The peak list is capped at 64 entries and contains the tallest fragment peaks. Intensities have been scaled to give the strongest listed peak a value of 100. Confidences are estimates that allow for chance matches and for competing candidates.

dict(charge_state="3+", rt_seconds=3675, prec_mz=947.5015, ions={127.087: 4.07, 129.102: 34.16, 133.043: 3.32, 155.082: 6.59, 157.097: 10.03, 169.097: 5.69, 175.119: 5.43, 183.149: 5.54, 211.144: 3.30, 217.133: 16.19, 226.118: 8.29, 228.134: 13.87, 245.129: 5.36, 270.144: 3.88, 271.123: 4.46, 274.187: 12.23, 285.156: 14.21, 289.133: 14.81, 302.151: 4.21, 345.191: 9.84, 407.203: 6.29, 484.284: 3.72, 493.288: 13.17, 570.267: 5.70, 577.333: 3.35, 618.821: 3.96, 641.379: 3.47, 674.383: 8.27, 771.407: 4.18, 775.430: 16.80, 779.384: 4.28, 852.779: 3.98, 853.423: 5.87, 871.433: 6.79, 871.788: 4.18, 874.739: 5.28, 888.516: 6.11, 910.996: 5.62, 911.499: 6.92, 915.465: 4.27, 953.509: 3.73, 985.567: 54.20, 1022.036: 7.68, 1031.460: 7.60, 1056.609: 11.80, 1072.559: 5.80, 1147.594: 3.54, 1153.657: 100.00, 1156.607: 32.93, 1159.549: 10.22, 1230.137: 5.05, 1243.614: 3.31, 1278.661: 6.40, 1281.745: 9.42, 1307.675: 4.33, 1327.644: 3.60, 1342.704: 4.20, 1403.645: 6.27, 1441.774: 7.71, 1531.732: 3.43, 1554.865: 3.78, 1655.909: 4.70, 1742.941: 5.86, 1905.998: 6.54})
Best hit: (carb)-LAGPFPATHYSTLC(cam)KPAPLTGTLEVR, 0.99
Chemical formula: C128H202N34O37S | Share of listed intensity explained: 84% | Bond coverage: 21 of 25 | Source protein: Serine/threonine-protein kinase N1 (PKN1, Q16512) | Protein's organism: Homo sapiens
Labelled peaks:
mz,ion
127.087,internal GP-CO
129.102,a1
133.043,C(cam) immonium
155.082,internal GP
157.097,b1
169.097,internal PA
175.119,y1
183.149,internal PL-CO
211.144,internal PL
217.133,internal PF-CO
226.118,internal AGP
228.134,b2
245.129,internal PF
270.144,internal PAT
274.187,y2
285.156,b3
289.133,internal C(cam)K
302.151,internal GPF
407.203,internal PATH
484.284,y9-H2O²⁺
493.288,y9²⁺
570.267,internal PATHY
577.333,y11²⁺
641.379,y12²⁺
674.383,y6
775.430,y7
852.779,y23³⁺
871.788,y24³⁺
888.516,y8
953.509,y17²⁺
985.567,y9
1022.036,y18²⁺
1056.609,y10
1072.559,y19²⁺
1147.594,y21-H2O²⁺
1153.657,y11
1156.607,y21²⁺
1230.137,y22²⁺
1278.661,y23²⁺
1281.745,y12
1342.704,y25²⁺
1441.774,y13
1554.865,y14
1655.909,y15
1742.941,y16
1905.998,y17

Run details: Source species: Homo sapiens. Conditions of this sample: clinical group: histologically normal; time: adult; material: natural killer cells; extract: basic reversed-phase peptide fractionation; method: basic reversed-phase fractionation, LTQ Orbitrap Elite; fraction: 27. The digesting enzyme was trypsin. Frag. method: HCD.